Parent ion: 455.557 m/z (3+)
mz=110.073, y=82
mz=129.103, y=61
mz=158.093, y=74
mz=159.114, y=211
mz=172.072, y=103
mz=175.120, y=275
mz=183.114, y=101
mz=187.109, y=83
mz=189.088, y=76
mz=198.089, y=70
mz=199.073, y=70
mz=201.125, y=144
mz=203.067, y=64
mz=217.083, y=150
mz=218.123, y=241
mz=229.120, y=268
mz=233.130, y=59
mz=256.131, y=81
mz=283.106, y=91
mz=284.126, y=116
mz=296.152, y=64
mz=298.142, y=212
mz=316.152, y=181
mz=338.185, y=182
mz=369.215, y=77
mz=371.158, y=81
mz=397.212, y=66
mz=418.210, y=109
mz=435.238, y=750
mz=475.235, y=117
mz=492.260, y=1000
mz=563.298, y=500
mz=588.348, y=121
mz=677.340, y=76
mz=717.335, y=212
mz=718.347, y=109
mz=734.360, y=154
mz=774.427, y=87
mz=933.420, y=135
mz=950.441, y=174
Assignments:
- y4, 492.260
- y3, 435.238
- y5, 563.298
- y1, 175.120
- b2, 229.120
- y3(2+), 218.123
- b3-H2O, 298.142
- y7-NH3, 717.335
- int. SV-CO, 159.114
- y2, 338.185
- b3, 316.152
- y9, 950.441
- y7, 734.360
- int. SE, 217.083
- a2, 201.125
- y9-NH3, 933.420
- y4-NH3, 475.235
- y3-NH3, 418.210
- int. GN, 172.072
- int. SV, 187.109
- y6, 677.340
- int. SE-CO, 189.088
- y1-NH3, 158.093
- int. SE-H2O, 199.073
- b4-H2O, 397.212
- int. DS, 203.067
Suggested sequence: IDSVSEGNAGPYR
Est. probability: 99%
Modified residues: none | Bonds covered: 10 of 12 | Measured neutral mass: 1363.649 Da | Residues the ladder does not order: I1-D2, S5-E6

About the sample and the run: Organism of origin: Homo sapiens. Tandem mass spectra were obtained by HCD.